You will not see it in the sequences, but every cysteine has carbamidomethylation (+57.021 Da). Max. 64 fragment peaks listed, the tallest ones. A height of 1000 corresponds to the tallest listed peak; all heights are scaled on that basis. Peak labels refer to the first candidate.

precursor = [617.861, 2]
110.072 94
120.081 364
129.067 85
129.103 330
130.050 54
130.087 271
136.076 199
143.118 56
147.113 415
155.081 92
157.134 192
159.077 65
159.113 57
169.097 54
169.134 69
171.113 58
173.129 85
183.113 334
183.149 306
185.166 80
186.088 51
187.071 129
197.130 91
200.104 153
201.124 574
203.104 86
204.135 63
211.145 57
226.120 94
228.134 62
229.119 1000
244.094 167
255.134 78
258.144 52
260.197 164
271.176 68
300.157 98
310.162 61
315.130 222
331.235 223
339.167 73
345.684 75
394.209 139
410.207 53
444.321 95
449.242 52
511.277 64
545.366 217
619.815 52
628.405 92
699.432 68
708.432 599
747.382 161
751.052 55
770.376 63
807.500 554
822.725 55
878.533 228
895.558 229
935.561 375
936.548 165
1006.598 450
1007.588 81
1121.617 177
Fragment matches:
| m/z | ion |
|---|---|
| 147.113 | y(1) +K |
| 260.197 | y(2) +L |
| 331.235 | y(3) +A |
| 444.321 | y(4) +L |
| 545.366 | y(5) +T |
| 708.432 | y(6) +Y |
| 807.500 | y(7) +V |
| 878.533 | y(8) +A |
| 935.561 | y(9) +G |
| 1006.598 | y(10) +A |
| 1121.617 | y(11) +D |
| 229.119 | b(2) +LD |
| 300.157 | b(3) +A |
| 129.103 | y(1)-H2O |
| 130.087 | y(1)-NH3 |
| 339.167 | b(4)-H2O |
| 410.207 | b(5)-H2O |
| 201.124 | a(2) |
| 129.067 | internal AG |
| 143.118 | internal AV-CO |
| 159.077 | internal DA-CO |
| 171.113 | internal AV |
| 187.071 | internal DA |
| 200.104 | internal AGA |
| 228.134 | internal GAV |
| 244.094 | internal DAG |
| 315.130 | internal DAGA |
| 449.242 | internal YTLA |
| 136.076 | Y immonium |
Peptide call: LDAGAVYTLALK (prob. 0.99)
Molecular formula: C57H95N13O17; Protein's organism: Homo sapiens; Residues the ladder does not order: none

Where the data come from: The analysed material came from Homo sapiens. Experimental condition: method: Q Exactive, LC-MS/MS. Ion dissociation was performed by HCD.